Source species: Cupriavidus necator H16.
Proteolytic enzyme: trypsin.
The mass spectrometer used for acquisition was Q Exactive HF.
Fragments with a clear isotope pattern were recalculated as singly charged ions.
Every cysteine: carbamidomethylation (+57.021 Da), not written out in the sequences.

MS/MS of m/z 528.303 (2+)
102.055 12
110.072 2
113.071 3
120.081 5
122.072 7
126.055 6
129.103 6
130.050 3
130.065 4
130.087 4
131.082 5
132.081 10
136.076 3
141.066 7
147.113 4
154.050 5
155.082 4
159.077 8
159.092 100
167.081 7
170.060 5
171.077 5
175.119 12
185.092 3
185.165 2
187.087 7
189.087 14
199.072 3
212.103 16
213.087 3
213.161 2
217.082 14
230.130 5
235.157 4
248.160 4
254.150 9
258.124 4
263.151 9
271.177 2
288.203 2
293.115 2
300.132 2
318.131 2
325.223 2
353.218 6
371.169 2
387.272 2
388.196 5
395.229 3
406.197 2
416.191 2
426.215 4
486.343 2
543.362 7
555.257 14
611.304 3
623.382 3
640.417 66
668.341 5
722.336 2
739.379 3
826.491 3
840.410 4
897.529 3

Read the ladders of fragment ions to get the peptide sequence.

The precursor at m/z 528.303 with charge 2+ has a neutral mass of 1054.591 Da.

y series, reading in from the C-terminus, initial value water plus a proton (19.018):
y1 175.119: +156.101 = R
y2 288.203: +113.084 = L/I
y3 387.272: +99.069 = V
y4 486.343: +99.071 = V
y5 543.362: +57.019 = G
y6 640.417: +97.055 = P
y7 826.491: +186.074 = W
y8 897.529: +71.038 = A
Last y -> MH+ (whole peptide): 158.07 = tentatively A + S, or G + T, order unknown

Reading from the N-terminal end, the b series starts at a proton (1.007):
b2 159.077: +158.070 = tentatively A + S, or G + T, order unknown
b4 416.191: +257.114 = tentatively A + W, or E + Q, order unknown

These steps get as far as [gap 158.070]AWPGVVLR, leaving the gaps open. Each L may be isoleucine.

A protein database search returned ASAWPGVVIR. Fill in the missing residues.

- AS: calculated 158.069, observed 158.070
Total: 1054.592 Da calculated, 1054.591 Da from the precursor.

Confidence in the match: 99%
Peak labels:
* 131.082 = a2
* 141.066 = b2-H2O
* 155.082 = internal PG
* 159.077 = b2
* 159.092 = imm(W)
* 175.119 = y1
* 185.165 = internal VI-CO
* 212.103 = b3-H2O
* 213.161 = internal VI
* 230.130 = internal AW-CO
* 254.150 = internal PGV
* 258.124 = internal AW
* 271.177 = y2-NH3
* 288.203 = y2
* 353.218 = internal PGVV
* 387.272 = y3
* 388.196 = a4
* 416.191 = b4
* 486.343 = y4
* 543.362 = y5
* 623.382 = y6-NH3
* 640.417 = y6
* 826.491 = y7
* 897.529 = y8